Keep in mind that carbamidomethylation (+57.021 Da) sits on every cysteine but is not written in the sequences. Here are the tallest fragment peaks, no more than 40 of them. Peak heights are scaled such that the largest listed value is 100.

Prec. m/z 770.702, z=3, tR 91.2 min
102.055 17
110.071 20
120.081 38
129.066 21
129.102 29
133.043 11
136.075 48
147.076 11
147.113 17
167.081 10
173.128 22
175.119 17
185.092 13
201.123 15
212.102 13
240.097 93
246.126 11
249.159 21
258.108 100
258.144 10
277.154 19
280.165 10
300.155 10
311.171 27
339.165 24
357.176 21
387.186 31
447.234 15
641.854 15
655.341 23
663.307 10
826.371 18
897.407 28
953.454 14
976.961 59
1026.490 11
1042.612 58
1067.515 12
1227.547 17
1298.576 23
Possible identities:
1. EQVPSLGSNVACGLAYTDYHK with an M+1 precursor, good
Mods: only the fixed ones | Formula: C100H153N27O34S | Protein match: 2-hydroxyacyl-CoA lyase 2 (ILVBL, A1L0T0) | Protein's organism: Homo sapiens | Measured neutral mass: 2309.084 Da (M+1 peak) | Order not shown by the fragments: E1-Q2, P4-V10, G13-L14, T17-D18, Y19-H20
Ion assignments:
ion	m/z
a_1	102.055
immonium H	110.071
y_1-H2O	129.102
immonium C(cam)	133.043
immonium Y	136.075
y_1	147.113
internal-PS-H2O	167.081
internal-SL-CO	173.128
internal-PS	185.092
internal-SL	201.123
b_2-H2O	240.097
b_2	258.108
internal-SLG	258.144
b_3-H2O	339.165
b_3	357.176
y_3	447.234
y_5	663.307
y_6	826.371
y_7	897.407
y_18²⁺	976.961
y_19²⁺	1026.490
y_9	1067.515
y_10	1227.547
y_11	1298.576

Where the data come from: Source species: Homo sapiens. Conditions of this sample: method: strong cation exchange fractionation; extract: strong cation exchange peptide fraction; fraction: SCX fraction 5. enzyme=trypsin. Fragmentation = HCD.